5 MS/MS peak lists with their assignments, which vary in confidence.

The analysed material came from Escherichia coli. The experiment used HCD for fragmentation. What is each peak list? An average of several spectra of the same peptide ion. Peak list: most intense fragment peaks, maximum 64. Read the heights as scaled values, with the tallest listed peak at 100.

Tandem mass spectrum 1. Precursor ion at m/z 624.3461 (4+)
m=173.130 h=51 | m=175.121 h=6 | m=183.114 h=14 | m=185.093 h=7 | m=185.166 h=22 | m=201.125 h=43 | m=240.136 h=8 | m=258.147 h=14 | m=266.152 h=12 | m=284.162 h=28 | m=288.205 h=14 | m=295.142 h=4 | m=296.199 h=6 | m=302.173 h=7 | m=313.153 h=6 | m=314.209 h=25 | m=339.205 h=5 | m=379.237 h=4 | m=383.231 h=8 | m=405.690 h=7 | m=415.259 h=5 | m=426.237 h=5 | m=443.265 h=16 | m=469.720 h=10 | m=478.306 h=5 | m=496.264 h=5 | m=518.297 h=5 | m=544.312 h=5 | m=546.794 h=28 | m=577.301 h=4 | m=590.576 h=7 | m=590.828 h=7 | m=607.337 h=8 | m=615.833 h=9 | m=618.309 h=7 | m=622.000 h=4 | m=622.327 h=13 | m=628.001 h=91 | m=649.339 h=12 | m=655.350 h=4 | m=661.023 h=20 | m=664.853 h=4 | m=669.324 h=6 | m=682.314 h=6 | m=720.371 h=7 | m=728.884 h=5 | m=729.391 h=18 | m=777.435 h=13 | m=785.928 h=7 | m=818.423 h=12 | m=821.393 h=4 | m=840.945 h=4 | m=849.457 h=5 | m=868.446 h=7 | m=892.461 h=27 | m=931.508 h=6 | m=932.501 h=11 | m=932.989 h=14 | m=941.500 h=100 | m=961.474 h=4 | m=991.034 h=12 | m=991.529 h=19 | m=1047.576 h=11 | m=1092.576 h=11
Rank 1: VTTVLVPSQLQDKNNKGQTPAQK - firm, 99%
Chemical formula: C107H184N32O36
Calculated monoisotopic mass: 2493.3551 Da
Share of listed intensity explained: 67%
Bonds covered: 12 of 22
Protein: Lipopolysaccharide export system protein LptA (lptA, P0ADV1)
Protein's organism: Escherichia coli
Peak labels:
m=173.130 h=51 a2 | m=175.121 h=6 ? | m=183.114 h=14 b2-H2O | m=185.093 h=7 internal-PS | m=185.166 h=22 ? | m=201.125 h=43 b2 | m=240.136 h=8 ? | m=258.147 h=14 y2-NH3 | m=266.152 h=12 ? | m=284.162 h=28 b3-H2O | m=288.205 h=14 ? | m=295.142 h=4 internal-PSQ-H2O | m=296.199 h=6 internal-TVL-H2O | m=302.173 h=7 b3 | m=313.153 h=6 internal-PSQ | m=314.209 h=25 internal-TVL | m=339.205 h=5 ? | m=379.237 h=4 ? | m=383.231 h=8 b4-H2O | m=405.690 h=7 ? | m=415.259 h=5 internal-TTVL | m=426.237 h=5 y4-NH3 | m=443.265 h=16 y4 | m=469.720 h=10 ? | m=478.306 h=5 ? | m=496.264 h=5 ? | m=518.297 h=5 ? | m=544.312 h=5 y5 | m=546.794 h=28 ? | m=577.301 h=4 ? | m=590.576 h=7 ? | m=590.828 h=7 ? | m=607.337 h=8 y11++ | m=615.833 h=9 ? | m=618.309 h=7 ? | m=622.000 h=4 ? | m=622.327 h=13 ? | m=628.001 h=91 y17+++ | m=649.339 h=12 ? | m=655.350 h=4 y6-NH3 | m=661.023 h=20 y18+++ | m=664.853 h=4 y12++ | m=669.324 h=6 internal-PSQLQD | m=682.314 h=6 ? | m=720.371 h=7 y13-NH3++ | m=728.884 h=5 y13++ | m=729.391 h=18 y7 | m=777.435 h=13 ? | m=785.928 h=7 ? | m=818.423 h=12 ? | m=821.393 h=4 ? | m=840.945 h=4 y15-NH3++ | m=849.457 h=5 y15++ | m=868.446 h=7 ? | m=892.461 h=27 ? | m=931.508 h=6 ? | m=932.501 h=11 y17-H2O++ | m=932.989 h=14 y17-NH3++ | m=941.500 h=100 y17++ | m=961.474 h=4 ? | m=991.034 h=12 y18++ | m=991.529 h=19 y18++ isotope | m=1047.576 h=11 y19++ | m=1092.576 h=11 ?

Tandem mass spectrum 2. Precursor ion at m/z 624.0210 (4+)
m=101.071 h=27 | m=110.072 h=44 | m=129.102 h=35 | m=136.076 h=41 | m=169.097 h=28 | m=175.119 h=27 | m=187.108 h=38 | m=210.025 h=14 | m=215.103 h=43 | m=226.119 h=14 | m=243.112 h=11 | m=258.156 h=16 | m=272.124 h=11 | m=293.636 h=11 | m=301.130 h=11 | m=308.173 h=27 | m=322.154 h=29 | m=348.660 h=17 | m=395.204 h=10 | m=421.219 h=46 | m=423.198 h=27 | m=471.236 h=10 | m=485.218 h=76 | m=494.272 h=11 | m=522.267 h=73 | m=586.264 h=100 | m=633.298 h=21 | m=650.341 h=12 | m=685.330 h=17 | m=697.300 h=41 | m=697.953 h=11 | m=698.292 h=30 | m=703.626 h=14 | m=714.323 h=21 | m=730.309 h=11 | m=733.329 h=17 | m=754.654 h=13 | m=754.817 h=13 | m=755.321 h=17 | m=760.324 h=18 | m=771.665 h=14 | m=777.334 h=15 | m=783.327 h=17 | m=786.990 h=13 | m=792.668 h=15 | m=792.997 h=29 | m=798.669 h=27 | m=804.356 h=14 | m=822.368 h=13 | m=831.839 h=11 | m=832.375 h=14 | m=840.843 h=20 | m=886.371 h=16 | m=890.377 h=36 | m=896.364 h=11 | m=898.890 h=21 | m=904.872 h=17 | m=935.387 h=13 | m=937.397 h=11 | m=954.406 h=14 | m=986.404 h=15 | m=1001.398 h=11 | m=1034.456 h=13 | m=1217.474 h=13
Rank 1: VDGLHYFSDNKSEDGDQTYM(+15.99)R - firm, 99%
Chemical formula: C105H153N29O40S
Calculated monoisotopic mass: 2492.0550 Da
Share of listed intensity explained: 73%
Bonds covered: 15 of 20
Peak labels:
m=101.071 h=27 imm. Q | m=110.072 h=44 imm. H | m=129.102 h=35 ? | m=136.076 h=41 imm. Y | m=169.097 h=28 ? | m=175.119 h=27 y1 | m=187.108 h=38 a2 | m=210.025 h=14 ? | m=215.103 h=43 b2 | m=226.119 h=14 ? | m=243.112 h=11 y3++ | m=258.156 h=16 y2-CH4SO | m=272.124 h=11 b3 | m=293.636 h=11 y4++ | m=301.130 h=11 internal-HY | m=308.173 h=27 internal-GLH | m=322.154 h=29 y2 | m=348.660 h=17 y5-H2O++ | m=395.204 h=10 ? | m=421.219 h=46 y3-CH4SO | m=423.198 h=27 internal-DGLH | m=471.236 h=10 internal-GLHY | m=485.218 h=76 y3 | m=494.272 h=11 a5 | m=522.267 h=73 b5 | m=586.264 h=100 y4 | m=633.298 h=21 ? | m=650.341 h=12 ? | m=685.330 h=17 b6 | m=697.300 h=41 y5-NH3 | m=697.953 h=11 ? | m=698.292 h=30 y5-NH3 isotope | m=703.626 h=14 y17+++ | m=714.323 h=21 y5 | m=730.309 h=11 y12++ | m=733.329 h=17 ? | m=754.654 h=13 ? | m=754.817 h=13 ? | m=755.321 h=17 ? | m=760.324 h=18 y19+++ | m=771.665 h=14 ? | m=777.334 h=15 ? | m=783.327 h=17 ? | m=786.990 h=13 ? | m=792.668 h=15 ? | m=792.997 h=29 ? | m=798.669 h=27 y20+++ | m=804.356 h=14 b14++ | m=822.368 h=13 y7-CH4SO | m=831.839 h=11 ? | m=832.375 h=14 ? | m=840.843 h=20 ? | m=886.371 h=16 y7 | m=890.377 h=36 b16++ | m=896.364 h=11 y15-NH3++ | m=898.890 h=21 ? | m=904.872 h=17 y15++ | m=935.387 h=13 ? | m=937.397 h=11 y8-CH4SO | m=954.406 h=14 b17++ | m=986.404 h=15 y16++ | m=1001.398 h=11 y8 | m=1034.456 h=13 b9 | m=1217.474 h=13 y10

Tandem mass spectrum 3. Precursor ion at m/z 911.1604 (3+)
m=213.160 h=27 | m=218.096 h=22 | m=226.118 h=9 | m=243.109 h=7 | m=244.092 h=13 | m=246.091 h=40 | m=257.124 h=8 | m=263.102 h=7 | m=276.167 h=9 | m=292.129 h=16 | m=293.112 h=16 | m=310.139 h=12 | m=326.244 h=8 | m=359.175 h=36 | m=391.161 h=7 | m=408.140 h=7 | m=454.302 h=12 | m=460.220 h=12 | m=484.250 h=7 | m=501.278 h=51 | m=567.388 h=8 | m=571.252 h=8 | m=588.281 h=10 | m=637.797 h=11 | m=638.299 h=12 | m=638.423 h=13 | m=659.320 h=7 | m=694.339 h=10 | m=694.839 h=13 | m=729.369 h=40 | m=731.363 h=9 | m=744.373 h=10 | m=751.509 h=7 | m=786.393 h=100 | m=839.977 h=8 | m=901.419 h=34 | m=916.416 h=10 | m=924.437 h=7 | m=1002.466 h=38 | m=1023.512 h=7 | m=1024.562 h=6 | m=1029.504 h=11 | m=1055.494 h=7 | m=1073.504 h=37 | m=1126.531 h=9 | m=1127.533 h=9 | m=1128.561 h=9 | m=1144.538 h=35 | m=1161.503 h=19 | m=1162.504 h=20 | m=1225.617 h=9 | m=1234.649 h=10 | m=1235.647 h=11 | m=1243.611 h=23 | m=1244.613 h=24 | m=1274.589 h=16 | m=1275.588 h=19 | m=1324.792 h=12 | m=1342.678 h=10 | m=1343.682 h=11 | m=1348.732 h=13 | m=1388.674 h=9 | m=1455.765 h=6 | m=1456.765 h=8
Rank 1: VLLQLALTQTKDPQQIQQIFN(+0.98)QY - fair, 80%
Peak labels:
m=213.160 h=27 b2 | m=218.096 h=22 ? | m=226.118 h=9 ? | m=243.109 h=7 ? | m=244.092 h=13 ? | m=246.091 h=40 ? | m=257.124 h=8 ? | m=263.102 h=7 ? | m=276.167 h=9 ? | m=292.129 h=16 y2-H2O | m=293.112 h=16 y2-NH3 | m=310.139 h=12 y2 | m=326.244 h=8 b3 | m=359.175 h=36 ? | m=391.161 h=7 ? | m=408.140 h=7 y3-NH3 | m=454.302 h=12 b4 | m=460.220 h=12 ? | m=484.250 h=7 ? | m=501.278 h=51 ? | m=567.388 h=8 b5 | m=571.252 h=8 ? | m=588.281 h=10 ? | m=637.797 h=11 ? | m=638.299 h=12 ? | m=638.423 h=13 b6 | m=659.320 h=7 ? | m=694.339 h=10 ? | m=694.839 h=13 ? | m=729.369 h=40 ? | m=731.363 h=9 ? | m=744.373 h=10 ? | m=751.509 h=7 b7 | m=786.393 h=100 ? | m=839.977 h=8 ? | m=901.419 h=34 ? | m=916.416 h=10 ? | m=924.437 h=7 ? | m=1002.466 h=38 ? | m=1023.512 h=7 ? | m=1024.562 h=6 ? | m=1029.504 h=11 ? | m=1055.494 h=7 ? | m=1073.504 h=37 ? | m=1126.531 h=9 ? | m=1127.533 h=9 ? | m=1128.561 h=9 ? | m=1144.538 h=35 ? | m=1161.503 h=19 ? | m=1162.504 h=20 ? | m=1225.617 h=9 ? | m=1234.649 h=10 ? | m=1235.647 h=11 ? | m=1243.611 h=23 ? | m=1244.613 h=24 ? | m=1274.589 h=16 ? | m=1275.588 h=19 ? | m=1324.792 h=12 b12 | m=1342.678 h=10 ? | m=1343.682 h=11 ? | m=1348.732 h=13 ? | m=1388.674 h=9 ? | m=1455.765 h=6 ? | m=1456.765 h=8 ?

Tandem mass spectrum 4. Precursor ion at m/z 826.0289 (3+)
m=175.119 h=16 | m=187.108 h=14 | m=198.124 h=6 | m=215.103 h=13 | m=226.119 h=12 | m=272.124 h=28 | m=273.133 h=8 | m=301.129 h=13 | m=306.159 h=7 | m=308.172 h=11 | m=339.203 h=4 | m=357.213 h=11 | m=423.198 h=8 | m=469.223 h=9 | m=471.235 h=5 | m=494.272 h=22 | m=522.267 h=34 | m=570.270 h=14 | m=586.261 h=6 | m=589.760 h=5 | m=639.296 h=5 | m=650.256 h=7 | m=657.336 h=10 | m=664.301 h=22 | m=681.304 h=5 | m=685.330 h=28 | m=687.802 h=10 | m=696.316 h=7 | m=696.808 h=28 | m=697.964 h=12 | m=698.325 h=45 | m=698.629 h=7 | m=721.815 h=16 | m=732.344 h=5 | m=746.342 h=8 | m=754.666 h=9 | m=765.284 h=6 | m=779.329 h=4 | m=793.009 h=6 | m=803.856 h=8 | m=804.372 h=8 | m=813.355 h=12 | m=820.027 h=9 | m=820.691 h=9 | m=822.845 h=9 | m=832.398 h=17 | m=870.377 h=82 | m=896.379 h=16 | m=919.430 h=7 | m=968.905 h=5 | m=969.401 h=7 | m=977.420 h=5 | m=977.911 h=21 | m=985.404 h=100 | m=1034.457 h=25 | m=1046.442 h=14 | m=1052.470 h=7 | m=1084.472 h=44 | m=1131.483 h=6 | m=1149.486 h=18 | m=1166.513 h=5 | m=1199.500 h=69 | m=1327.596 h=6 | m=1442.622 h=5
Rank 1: VDGLHYFSDN(+0.98)KDVDGDQTYMR - firm, 99%
Chemical formula: C106H154N28O39S
Calculated monoisotopic mass: 2475.0649 Da
Share of listed intensity explained: 88%
Bonds covered: 20 of 20
Protein: Outer membrane porin C (ompC, P06996)
Protein's organism: Escherichia coli
Peak labels:
m=175.119 h=16 y1 | m=187.108 h=14 a2 | m=198.124 h=6 ? | m=215.103 h=13 b2 | m=226.119 h=12 ? | m=272.124 h=28 b3 | m=273.133 h=8 internal-HY-CO | m=301.129 h=13 internal-HY | m=306.159 h=7 y2 | m=308.172 h=11 internal-GLH | m=339.203 h=4 ? | m=357.213 h=11 ? | m=423.198 h=8 internal-DGLH | m=469.223 h=9 y3 | m=471.235 h=5 internal-GLHY | m=494.272 h=22 a5 | m=522.267 h=34 b5 | m=570.270 h=14 y4 | m=586.261 h=6 ? | m=589.760 h=5 ? | m=639.296 h=5 b11++ | m=650.256 h=7 ? | m=657.336 h=10 a6 | m=664.301 h=22 y11++ | m=681.304 h=5 y5-NH3 | m=685.330 h=28 b6 | m=687.802 h=10 b12-H2O++ | m=696.316 h=7 ? | m=696.808 h=28 b12++ | m=697.964 h=12 ? | m=698.325 h=45 y5 | m=698.629 h=7 ? | m=721.815 h=16 y12++ | m=732.344 h=5 ? | m=746.342 h=8 b13++ | m=754.666 h=9 y19+++ | m=765.284 h=6 ? | m=779.329 h=4 y13++ | m=793.009 h=6 y20+++ | m=803.856 h=8 b14++ | m=804.372 h=8 ? | m=813.355 h=12 y6 | m=820.027 h=9 precursor-H2O+++ | m=820.691 h=9 ? | m=822.845 h=9 y14++ | m=832.398 h=17 b7 | m=870.377 h=82 y7 | m=896.379 h=16 y15++ | m=919.430 h=7 b8 | m=968.905 h=5 y16-H2O++ | m=969.401 h=7 y16-NH3++ | m=977.420 h=5 ? | m=977.911 h=21 y16++ | m=985.404 h=100 y8 | m=1034.457 h=25 b9 | m=1046.442 h=14 y17++ | m=1052.470 h=7 ? | m=1084.472 h=44 y9 | m=1131.483 h=6 y19++ | m=1149.486 h=18 b10 | m=1166.513 h=5 ? | m=1199.500 h=69 y10 | m=1327.596 h=6 y11 | m=1442.622 h=5 y12

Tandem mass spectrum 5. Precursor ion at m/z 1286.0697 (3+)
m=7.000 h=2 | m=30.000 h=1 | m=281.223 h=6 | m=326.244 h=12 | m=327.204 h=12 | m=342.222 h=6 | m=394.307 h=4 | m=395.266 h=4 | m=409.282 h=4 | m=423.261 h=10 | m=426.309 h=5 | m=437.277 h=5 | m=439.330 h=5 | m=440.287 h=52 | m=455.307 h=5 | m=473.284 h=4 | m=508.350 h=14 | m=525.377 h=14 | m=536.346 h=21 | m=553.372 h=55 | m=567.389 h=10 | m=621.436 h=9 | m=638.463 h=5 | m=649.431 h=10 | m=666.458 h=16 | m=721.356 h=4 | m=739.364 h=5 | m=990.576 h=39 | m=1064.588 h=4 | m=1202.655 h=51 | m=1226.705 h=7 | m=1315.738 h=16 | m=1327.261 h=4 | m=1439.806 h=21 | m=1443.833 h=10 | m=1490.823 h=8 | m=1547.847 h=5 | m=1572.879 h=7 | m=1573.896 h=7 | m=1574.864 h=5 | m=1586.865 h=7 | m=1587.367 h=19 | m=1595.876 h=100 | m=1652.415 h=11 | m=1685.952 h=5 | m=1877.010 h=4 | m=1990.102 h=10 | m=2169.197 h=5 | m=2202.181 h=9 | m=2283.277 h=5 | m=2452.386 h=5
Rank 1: VLINLLPNTPETVGIINQQLLEKLPDGAYLLNLAR - good, 90%
Chemical formula: C176H295N45O51
Calculated monoisotopic mass: 3855.1874 Da
Share of listed intensity explained: 77%
Bonds covered: 14 of 34
Protein: Glyoxylate/hydroxypyruvate reductase A (ghrA, P75913)
Protein's organism: Escherichia coli
Peak labels:
m=7.000 h=2 ? | m=30.000 h=1 ? | m=281.223 h=6 ? | m=326.244 h=12 b3 | m=327.204 h=12 ? | m=342.222 h=6 ? | m=394.307 h=4 ? | m=395.266 h=4 ? | m=409.282 h=4 ? | m=423.261 h=10 b4-NH3 | m=426.309 h=5 ? | m=437.277 h=5 ? | m=439.330 h=5 ? | m=440.287 h=52 b4 | m=455.307 h=5 ? | m=473.284 h=4 y4 | m=508.350 h=14 ? | m=525.377 h=14 a5 | m=536.346 h=21 b5-NH3 | m=553.372 h=55 b5 | m=567.389 h=10 ? | m=621.436 h=9 ? | m=638.463 h=5 a6 | m=649.431 h=10 b6-NH3 | m=666.458 h=16 b6 | m=721.356 h=4 ? | m=739.364 h=5 ? | m=990.576 h=39 y9 | m=1064.588 h=4 ? | m=1202.655 h=51 y11 | m=1226.705 h=7 y22++ | m=1315.738 h=16 y12 | m=1327.261 h=4 ? | m=1439.806 h=21 y26++ | m=1443.833 h=10 y13 | m=1490.823 h=8 ? | m=1547.847 h=5 ? | m=1572.879 h=7 y14 | m=1573.896 h=7 y14 isotope | m=1574.864 h=5 ? | m=1586.865 h=7 y29-H2O++ | m=1587.367 h=19 y29-NH3++ | m=1595.876 h=100 y29++ | m=1652.415 h=11 y30++ | m=1685.952 h=5 y15 | m=1877.010 h=4 ? | m=1990.102 h=10 ? | m=2169.197 h=5 y19 | m=2202.181 h=9 ? | m=2283.277 h=5 ? | m=2452.386 h=5 y22